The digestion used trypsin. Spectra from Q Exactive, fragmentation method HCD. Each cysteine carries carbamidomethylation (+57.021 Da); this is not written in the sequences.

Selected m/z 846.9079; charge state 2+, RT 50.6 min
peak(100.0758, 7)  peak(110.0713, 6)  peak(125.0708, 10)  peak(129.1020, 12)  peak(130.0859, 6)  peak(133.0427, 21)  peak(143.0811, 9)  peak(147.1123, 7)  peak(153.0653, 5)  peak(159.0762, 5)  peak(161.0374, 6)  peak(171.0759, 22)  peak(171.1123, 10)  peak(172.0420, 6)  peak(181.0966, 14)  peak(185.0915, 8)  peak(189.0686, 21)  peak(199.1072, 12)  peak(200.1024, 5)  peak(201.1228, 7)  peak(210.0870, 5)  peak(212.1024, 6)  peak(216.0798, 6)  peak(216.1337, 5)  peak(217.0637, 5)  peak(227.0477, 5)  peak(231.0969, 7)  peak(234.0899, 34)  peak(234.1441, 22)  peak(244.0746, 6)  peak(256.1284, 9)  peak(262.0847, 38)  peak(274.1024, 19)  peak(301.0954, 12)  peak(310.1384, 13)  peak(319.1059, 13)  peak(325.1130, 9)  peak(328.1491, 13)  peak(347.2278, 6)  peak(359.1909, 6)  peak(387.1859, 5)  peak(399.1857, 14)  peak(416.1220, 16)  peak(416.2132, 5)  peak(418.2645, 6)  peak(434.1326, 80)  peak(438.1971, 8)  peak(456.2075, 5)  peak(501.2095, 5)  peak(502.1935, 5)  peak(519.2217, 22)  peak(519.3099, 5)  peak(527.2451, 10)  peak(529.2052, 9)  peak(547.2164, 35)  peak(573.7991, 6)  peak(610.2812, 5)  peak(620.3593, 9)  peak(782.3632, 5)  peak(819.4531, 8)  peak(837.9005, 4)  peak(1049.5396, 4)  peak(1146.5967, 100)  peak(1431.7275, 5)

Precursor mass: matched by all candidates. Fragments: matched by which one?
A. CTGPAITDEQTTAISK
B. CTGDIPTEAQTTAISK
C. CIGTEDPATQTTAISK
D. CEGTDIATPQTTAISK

Answer: B
b and y ions matched: 9 for A, 15 for B, 6 for C and 6 for D.

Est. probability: 99%
Annotation: 129.1020: y1-H2O; 130.0859: y1-NH3; 133.0427: a1; 147.1123: y1; 159.0762: int TG; 171.1123: int PT-CO; 181.0966: int PT-H2O; 199.1072: int PT; 200.1024: int AQ; 201.1228: int IS; 216.1337: y2-H2O; 231.0969: int TE; 234.0899: a2; 234.1441: y2; 244.0746: b2-H2O; 262.0847: b2; 274.1024: int TGD; 301.0954: b3-H2O; 310.1384: int PTE-H2O; 319.1059: b3; 328.1491: int PTE; 347.2278: y3; 387.1859: int TGDI; 399.1857: int PTEA; 416.1220: b4-H2O; 418.2645: y4; 434.1326: b4; 519.2217: a5; 519.3099: y5; 527.2451: int PTEAQ; 529.2052: b5-H2O; 547.2164: b5; 573.7991: y11++; 620.3593: y6; 819.4531: y8; 837.9005: precursor-H2O++; 1049.5396: y10; 1146.5967: y11; 1431.7275: y14